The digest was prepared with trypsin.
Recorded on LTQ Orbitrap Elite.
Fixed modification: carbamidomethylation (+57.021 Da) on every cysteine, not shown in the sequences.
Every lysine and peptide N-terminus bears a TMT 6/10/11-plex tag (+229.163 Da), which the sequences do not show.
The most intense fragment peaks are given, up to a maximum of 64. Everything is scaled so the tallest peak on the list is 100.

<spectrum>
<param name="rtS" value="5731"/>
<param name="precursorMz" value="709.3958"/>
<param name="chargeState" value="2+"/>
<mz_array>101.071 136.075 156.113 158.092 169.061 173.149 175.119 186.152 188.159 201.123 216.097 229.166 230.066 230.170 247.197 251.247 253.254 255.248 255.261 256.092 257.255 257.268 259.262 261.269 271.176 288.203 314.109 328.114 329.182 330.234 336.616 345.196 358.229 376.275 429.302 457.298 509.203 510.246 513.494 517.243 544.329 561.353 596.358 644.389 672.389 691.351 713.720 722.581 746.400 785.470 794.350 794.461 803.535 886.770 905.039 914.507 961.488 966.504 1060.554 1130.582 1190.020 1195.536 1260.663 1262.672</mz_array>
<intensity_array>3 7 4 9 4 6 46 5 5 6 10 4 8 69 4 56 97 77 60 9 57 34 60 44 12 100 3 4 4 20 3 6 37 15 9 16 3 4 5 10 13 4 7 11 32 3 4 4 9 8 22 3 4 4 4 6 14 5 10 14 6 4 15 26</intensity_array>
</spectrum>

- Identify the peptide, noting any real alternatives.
  QVSQIETDLR (confidence 0.99)

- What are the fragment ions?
  y1 +R: 175.119
y2 +L: 288.203
y6: 746.400
y8 +SQ: 961.488
y9 +V: 1060.554
b1 +Q: 358.229
b2 +V: 457.298
b3 +S: 544.329
b4 +Q: 672.389
b5 +I: 785.470
b6 +E: 914.507
b8 +TD: 1130.582
y1-NH3: 158.092
y2-NH3: 271.176
a1: 330.234
a2: 429.302
a4: 644.389
int SQI: 329.182
immonium Q: 101.071
whole tag: 230.170

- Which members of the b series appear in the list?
  b1, b2, b3, b4, b5, b6 and b8.

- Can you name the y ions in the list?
  y1, y2, y6, y8 and y9.